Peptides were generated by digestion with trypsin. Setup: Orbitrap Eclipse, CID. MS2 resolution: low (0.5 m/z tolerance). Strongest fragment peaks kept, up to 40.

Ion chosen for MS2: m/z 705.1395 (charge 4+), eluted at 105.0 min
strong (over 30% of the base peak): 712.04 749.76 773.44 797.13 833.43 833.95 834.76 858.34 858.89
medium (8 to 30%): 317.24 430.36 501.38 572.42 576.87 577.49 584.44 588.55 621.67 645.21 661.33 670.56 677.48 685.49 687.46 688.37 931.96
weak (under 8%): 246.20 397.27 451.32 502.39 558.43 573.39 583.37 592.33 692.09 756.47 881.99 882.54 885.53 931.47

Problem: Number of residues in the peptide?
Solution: Length: 26 residues.

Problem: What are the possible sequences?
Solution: (tmtpro)-DFPGASHVGPLDPAPVAEALAALAAR
ID confidence: fairly confident

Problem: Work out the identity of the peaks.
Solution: y2 (246.20), y3 (317.24), y4 (430.36), y5 (501.38), y5 isotope (502.39), b8^2 (558.43), y6 (572.42), y6 isotope (573.39), y12^2 (576.87), y14^2 (661.33), y7 (685.49), b11^2 (692.09), b12^2 (749.76), y8 (756.47), b14^2 (833.43), b15^2 (881.99), y9 (885.53), b16^2 (931.96)

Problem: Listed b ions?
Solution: b8, b11, b12, b14, b15 and b16.

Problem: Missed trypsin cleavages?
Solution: Count: 0.

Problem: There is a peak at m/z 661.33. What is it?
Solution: Identity of m/z 661.33: y14^2 - the last 14 residues (PAPVAEALAALAAR), charge 2+.

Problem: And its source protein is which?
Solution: AB hydrolase-1 domain-containing protein (KY5_1468, A0A291Q4R1), residues 305 to 330.